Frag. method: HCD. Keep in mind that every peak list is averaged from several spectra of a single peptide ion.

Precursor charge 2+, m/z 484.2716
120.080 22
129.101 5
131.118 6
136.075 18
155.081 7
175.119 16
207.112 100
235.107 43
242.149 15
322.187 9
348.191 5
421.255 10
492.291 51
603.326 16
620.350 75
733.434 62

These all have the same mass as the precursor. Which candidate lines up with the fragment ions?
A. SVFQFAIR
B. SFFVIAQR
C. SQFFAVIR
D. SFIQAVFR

Answer: D

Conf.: secure
What each peak is: 120.080 immonium F, 175.119 y1, 207.112 a2, 235.107 b2, 242.149 internal-IQ, 322.187 y2, 348.191 b3, 421.255 y3, 492.291 y4, 603.326 y5-NH3, 620.350 y5, 733.434 y6